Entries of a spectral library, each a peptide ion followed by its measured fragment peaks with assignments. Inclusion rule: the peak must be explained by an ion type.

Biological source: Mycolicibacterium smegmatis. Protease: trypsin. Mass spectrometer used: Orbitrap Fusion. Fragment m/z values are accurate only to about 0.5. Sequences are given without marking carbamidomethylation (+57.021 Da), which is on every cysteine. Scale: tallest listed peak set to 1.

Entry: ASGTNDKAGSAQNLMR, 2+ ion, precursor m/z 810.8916
[141.10]=0.025 (b_2-H2O)
[158.10]=0.040 (y_1-NH3)
[159.05]=0.086 (b_2)
[175.10]=0.267 (y_1)
[198.02]=0.070 (b_3-H2O)
[216.07]=0.028 (b_3)
[289.11]=0.081 (a_4 or y_2-NH3)
[299.16]=0.059 (b_4-H2O)
[306.19]=0.108 (y_2)
[317.17]=0.058 (b_4)
[414.16]=0.060 (b_5-NH3)
[419.23]=0.069 (y_3)
[431.15]=0.039 (b_5)
[516.34]=0.050 (y_4-NH3)
[528.23]=0.062 (b_6-H2O)
[533.24]=0.130 (y_4)
[538.42]=0.170 (y_10^2)
[546.33]=0.090 (b_6)
[595.81]=0.039 (y_11^2)
[661.34]=0.070 (y_5)
[674.42]=0.060 (b_7)
[703.41]=0.080 (y_13^2)
[714.48]=0.074 (y_6-H2O)
[727.37]=0.114 (b_8-H2O)
[732.21]=0.334 (y_14^2 or y_6)
[745.37]=0.166 (b_8)
[775.55]=0.152 (y_15^2)
[802.23]=0.512 (precursor-H2O^2)
[819.43]=0.121 (y_7)
[859.43]=0.032 (y_8-NH3)
[876.48]=0.805 (y_8)
[877.44]=0.165 (y_8+i)
[929.55]=0.021 (y_9-H2O)
[930.43]=0.027 (y_9-NH3)
[947.56]=1.000 (y_9)
[948.49]=0.188 (y_9+i)
[1075.66]=0.219 (y_10)
[1076.59]=0.047 (y_10+i)
[1190.65]=0.152 (y_11)
[1191.61]=0.025 (y_11+i)
[1304.67]=0.137 (y_12)
[1305.68]=0.027 (y_12+i)
P(correct): 0.99

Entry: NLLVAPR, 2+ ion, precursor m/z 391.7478
[175.13]=0.348 (y_1)
[200.15]=1.000 (a_2)
[228.18]=0.148 (b_2)
[255.13]=0.483 (y_2-NH3)
[272.16]=0.225 (y_2)
[326.24]=0.128 (y_3-NH3)
[343.19]=0.190 (y_3)
[442.33]=0.644 (y_4)
[443.47]=0.059 (y_4+i)
[555.40]=0.849 (y_5)
[556.37]=0.156 (y_5+i)
P(correct): 0.99

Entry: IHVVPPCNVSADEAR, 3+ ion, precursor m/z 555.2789
[175.08]=0.311 (y_1)
[223.23]=0.047 (a_2)
[246.16]=0.241 (y_2)
[251.13]=0.318 (b_2)
[273.82]=0.242 (b_5^2)
[350.21]=0.505 (b_3)
[351.35]=0.085 (b_3+i)
[375.15]=0.304 (y_3)
[449.25]=0.452 (b_4)
[450.22]=0.088 (b_4+i)
[490.20]=0.181 (y_4)
[546.37]=0.305 (b_5)
[561.29]=0.257 (y_5)
[643.31]=0.054 (b_6)
[648.33]=1.000 (y_6)
[649.35]=0.252 (y_6+i)
[747.42]=0.129 (y_7)
[748.33]=0.069 (y_7+i)
[803.48]=0.059 (b_7)
[861.47]=0.182 (y_8)
[862.28]=0.072 (y_8+i)
[917.38]=0.070 (b_8)
[1021.33]=0.062 (y_9)
P(correct): 0.99

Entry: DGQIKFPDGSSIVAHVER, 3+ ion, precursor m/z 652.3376
[120.21]=0.088 (F immonium)
[173.06]=0.220 (b_2)
[175.12]=0.331 (y_1)
[270.81]=0.450 (y_4^2)
[301.10]=0.551 (b_3)
[355.84]=0.209 (y_6^2)
[397.20]=0.098 (b_4-NH3)
[403.24]=0.230 (y_3)
[412.37]=0.150 (y_7^2)
[414.23]=0.166 (b_4)
[540.22]=0.439 (y_4)
[611.33]=0.911 (y_5)
[612.34]=0.251 (y_5+i)
[634.03]=0.453 (y_12^2)
[689.43]=0.225 (b_6)
[707.54]=0.190 (y_13^2)
[710.37]=1.000 (y_6)
[711.28]=0.388 (y_6+i)
[823.47]=0.133 (y_7)
[910.59]=0.155 (y_8)
[1054.59]=0.085 (y_10)
[1114.49]=0.150 (b_11-H2O)
[1115.59]=0.114 (b_11-H2O+i)
[1132.55]=0.101 (b_11)
[1169.64]=0.107 (y_11)
[1266.75]=0.111 (y_12)
[1267.64]=0.084 (y_12+i)
P(correct): 0.99

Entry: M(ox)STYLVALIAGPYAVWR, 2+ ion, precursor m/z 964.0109
[136.15]=0.227 (Y immonium)
[159.06]=0.205 (W immonium)
[175.14]=0.293 (y_1)
[207.22]=0.076 (a_2)
[217.08]=0.110 (b_2-H2O)
[235.12]=0.420 (b_2)
[318.10]=0.454 (b_3-H2O)
[336.16]=0.160 (b_3)
[343.25]=0.242 (y_2-H2O)
[361.23]=0.193 (y_2)
[443.26]=0.113 (y_3-NH3)
[460.30]=0.210 (y_3)
[481.25]=0.225 (b_4-H2O)
[499.25]=0.120 (b_4)
[531.30]=0.138 (y_4)
[594.30]=0.128 (b_5-H2O)
[612.35]=0.133 (b_5)
[711.30]=0.108 (b_6)
[791.39]=0.305 (y_6)
[792.40]=0.170 (y_6+i)
[848.43]=1.000 (y_7)
[849.49]=0.569 (y_7+i)
[919.48]=0.911 (y_8)
[920.49]=0.546 (y_8+i)
[1032.53]=0.655 (y_9)
[1033.55]=0.472 (y_9+i)
[1145.71]=0.497 (y_10)
[1146.68]=0.433 (y_10+i)
[1216.71]=0.765 (y_11)
[1315.76]=0.448 (y_12)
[1316.74]=0.389 (y_12+i)
[1428.88]=0.106 (y_13)
[1429.78]=0.084 (y_13+i)
P(correct): 0.99